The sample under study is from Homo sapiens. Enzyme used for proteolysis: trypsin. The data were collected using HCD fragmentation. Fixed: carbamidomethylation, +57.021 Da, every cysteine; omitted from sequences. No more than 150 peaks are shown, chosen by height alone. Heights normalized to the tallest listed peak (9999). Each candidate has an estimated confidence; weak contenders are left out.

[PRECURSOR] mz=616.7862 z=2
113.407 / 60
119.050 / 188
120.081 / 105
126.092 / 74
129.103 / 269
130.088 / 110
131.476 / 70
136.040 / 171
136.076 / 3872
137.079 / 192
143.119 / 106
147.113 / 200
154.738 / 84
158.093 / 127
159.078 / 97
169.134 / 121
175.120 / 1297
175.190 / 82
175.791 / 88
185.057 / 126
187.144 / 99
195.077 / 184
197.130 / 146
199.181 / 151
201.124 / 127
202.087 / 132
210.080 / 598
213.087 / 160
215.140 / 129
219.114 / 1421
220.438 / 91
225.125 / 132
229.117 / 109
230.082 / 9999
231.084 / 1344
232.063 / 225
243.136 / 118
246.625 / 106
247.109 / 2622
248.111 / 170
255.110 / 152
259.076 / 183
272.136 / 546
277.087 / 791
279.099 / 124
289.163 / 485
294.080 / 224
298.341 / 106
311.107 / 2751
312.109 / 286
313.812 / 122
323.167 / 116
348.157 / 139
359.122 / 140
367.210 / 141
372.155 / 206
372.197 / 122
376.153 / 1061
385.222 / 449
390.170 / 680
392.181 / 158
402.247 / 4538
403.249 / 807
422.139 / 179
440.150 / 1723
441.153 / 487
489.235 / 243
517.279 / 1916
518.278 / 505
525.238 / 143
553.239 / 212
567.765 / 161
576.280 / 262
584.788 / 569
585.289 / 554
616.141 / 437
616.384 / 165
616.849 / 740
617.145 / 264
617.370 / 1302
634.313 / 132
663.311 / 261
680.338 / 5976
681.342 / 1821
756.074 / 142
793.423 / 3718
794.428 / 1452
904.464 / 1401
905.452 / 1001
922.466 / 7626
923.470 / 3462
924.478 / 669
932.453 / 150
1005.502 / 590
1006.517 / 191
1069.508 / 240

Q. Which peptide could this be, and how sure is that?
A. YM[+15.9949]ELYDLNR, probability 99%

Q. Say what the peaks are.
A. imm(Y) at 136.076 | imm(Y) iso1 at 137.079 | y1-NH3 at 158.093 | y1 at 175.120 | DL-CO internal at 201.124 | EL-CO internal at 215.140 | EL-H2O internal at 225.125 | DL internal at 229.117 | EL internal at 243.136 | b2-CH4SO at 247.109 | b2-CH4SO iso1 at 248.111 | M[+15.9949]E-H2O internal at 259.076 | y2-NH3 at 272.136 | M[+15.9949]E internal at 277.087 | YD internal at 279.099 | y2 at 289.163 | b2 at 311.107 | b2 iso1 at 312.109 | b3-CH4SO at 376.153 | y3-NH3 at 385.222 | M[+15.9949]EL internal at 390.170 | LYD internal at 392.181 | y3 at 402.247 | y3 iso1 at 403.249 | b3-H2O at 422.139 | b3 at 440.150 | b3 iso1 at 441.153 | b4-CH4SO at 489.235 | y4 at 517.279 | y4 iso1 at 518.278 | a4 at 525.238 | b4 at 553.239 | precursor-CH4SO++ at 584.788 | precursor-CH4SO++ iso1 at 585.289 | y5-NH3 at 663.311 | y5 at 680.338 | y5 iso1 at 681.342 | y6 at 793.423 | y6 iso1 at 794.428 | y7-H2O at 904.464 | y7 at 922.466 | y7 iso1 at 923.470 | y7 iso2 at 924.478 | y8-CH4SO at 1005.502 | y8 at 1069.508

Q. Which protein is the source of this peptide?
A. BBSome complex member BBS2 (BBS2, Q9BXC9), residues 644 to 652.

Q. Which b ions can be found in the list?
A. b2, b3 and b4.

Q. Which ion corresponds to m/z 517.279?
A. At m/z 517.279 the ion is y4, which denotes the last 4 residues (DLNR), charge 1+.